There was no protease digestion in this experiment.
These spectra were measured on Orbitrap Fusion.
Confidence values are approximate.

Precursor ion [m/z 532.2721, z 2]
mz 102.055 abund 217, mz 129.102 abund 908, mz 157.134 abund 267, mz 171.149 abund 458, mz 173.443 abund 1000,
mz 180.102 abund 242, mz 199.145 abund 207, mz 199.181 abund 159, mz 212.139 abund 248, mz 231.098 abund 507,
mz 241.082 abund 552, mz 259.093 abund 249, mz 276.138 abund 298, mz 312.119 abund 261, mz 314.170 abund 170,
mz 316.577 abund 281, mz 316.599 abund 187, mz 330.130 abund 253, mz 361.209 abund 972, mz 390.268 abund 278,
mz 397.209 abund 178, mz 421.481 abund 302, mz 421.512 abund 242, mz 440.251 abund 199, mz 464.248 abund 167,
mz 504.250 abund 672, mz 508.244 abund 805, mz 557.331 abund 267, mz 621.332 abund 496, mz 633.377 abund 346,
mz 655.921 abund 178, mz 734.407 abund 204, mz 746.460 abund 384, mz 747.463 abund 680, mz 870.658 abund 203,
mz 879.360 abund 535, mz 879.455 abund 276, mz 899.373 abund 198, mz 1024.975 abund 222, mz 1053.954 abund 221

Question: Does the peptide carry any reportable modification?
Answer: Yes. Reportable: oxidation on M6.

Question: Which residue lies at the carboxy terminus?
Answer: Valine (V).

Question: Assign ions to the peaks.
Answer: 361.209 is y3 | 508.244 is y4 | 621.332 is y5 | 734.407 is y6 | 259.093 is b2 | 330.130 is b3 | 557.331 is y5-64 | 241.082 is b2-18 | 312.119 is b3-18 | 102.055 is a1 | 231.098 is a2 | 314.170 is internal EAI | 504.250 is internal IM[+15.9949]KD

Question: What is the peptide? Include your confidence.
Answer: EEAIIM[+15.9949]KDV - very high

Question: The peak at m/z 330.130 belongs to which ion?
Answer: Assignment for m/z 330.130: b3, i.e. the first 3 residues (EEA), charge 1+.

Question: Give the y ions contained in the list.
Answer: y3, y4, y5 and y6.

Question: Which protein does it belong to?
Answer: NADH dehydrogenase [ubiquinone] 1 alpha subcomplex subunit 13 (NDUFA13, Q9P0J0), residues 93 to 101.

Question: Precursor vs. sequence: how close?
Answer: The deviation from the calculated m/z of 532.2706 is +2.8 ppm.